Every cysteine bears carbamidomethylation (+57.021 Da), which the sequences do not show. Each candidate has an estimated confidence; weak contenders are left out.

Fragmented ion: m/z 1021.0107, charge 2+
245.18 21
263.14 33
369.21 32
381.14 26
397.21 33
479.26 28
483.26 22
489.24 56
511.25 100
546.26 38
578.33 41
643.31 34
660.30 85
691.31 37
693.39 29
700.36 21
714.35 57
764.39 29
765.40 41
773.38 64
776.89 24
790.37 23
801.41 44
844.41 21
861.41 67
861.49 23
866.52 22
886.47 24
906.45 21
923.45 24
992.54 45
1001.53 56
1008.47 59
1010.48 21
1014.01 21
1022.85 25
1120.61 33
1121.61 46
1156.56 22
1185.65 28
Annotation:
263.14 y2
489.24 y4
546.26 y5
660.30 y6
773.38 y7
886.47 y8
643.31 b7
714.35 b8
861.41 b9
1008.47 b10
397.21 internal GPEI
Plausible peptides:
1) AVANETGAFFFLINGPEIM [99%]
Modifications: none
Intensity explained: 37%
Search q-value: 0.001
Peptide ends: one end was not made by the enzyme

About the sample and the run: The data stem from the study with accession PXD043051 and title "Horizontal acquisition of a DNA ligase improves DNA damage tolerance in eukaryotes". This one is from Adineta vaga. Sample details: material: whole animal soluble protein extract. For digestion, trypsin was used. The experiment used timsTOF Pro as its mass spectrometer.